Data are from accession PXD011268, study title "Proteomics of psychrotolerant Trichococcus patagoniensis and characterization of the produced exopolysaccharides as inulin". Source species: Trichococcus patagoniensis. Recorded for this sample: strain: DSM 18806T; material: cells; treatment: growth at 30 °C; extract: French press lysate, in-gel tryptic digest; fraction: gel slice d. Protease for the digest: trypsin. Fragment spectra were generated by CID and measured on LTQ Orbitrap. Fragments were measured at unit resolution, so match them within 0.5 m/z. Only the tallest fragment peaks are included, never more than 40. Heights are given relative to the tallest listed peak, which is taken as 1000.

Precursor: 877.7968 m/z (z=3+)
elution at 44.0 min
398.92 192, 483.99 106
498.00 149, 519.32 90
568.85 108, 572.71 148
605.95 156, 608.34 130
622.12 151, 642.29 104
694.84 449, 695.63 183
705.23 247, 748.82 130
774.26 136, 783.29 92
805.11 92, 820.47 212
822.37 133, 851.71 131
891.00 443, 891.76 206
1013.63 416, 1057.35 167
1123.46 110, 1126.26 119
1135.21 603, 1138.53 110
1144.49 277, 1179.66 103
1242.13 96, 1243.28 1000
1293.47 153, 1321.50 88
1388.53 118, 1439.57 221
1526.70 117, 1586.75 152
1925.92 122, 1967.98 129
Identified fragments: {"b4": 519.32, "b11²⁺": 572.71, "b5": 605.95, "y5": 608.34, "b12²⁺": 622.12, "y13²⁺": 694.84, "y6": 705.23, "b7": 774.26, "y7": 820.47, "y8": 891.00, "y20²⁺": 1013.63, "y21²⁺": 1057.35, "b22²⁺": 1135.21, "y22²⁺": 1138.53, "b11": 1144.49, "b24²⁺": 1243.28, "y13": 1388.53, "b14": 1439.57, "b15": 1526.70, "y15": 1586.75}
Proposed sequence: EILYSPAN[Deamidated]GVVVPVSDVADPVFSQK
Certainty: 0.90
PTMs: deamidation on N8
Chemical formula: C120H187N27O39
Matched intensity: 68%
Backbone bonds with an ion: 15 of 24
Measured neutral mass: 2630.369 Da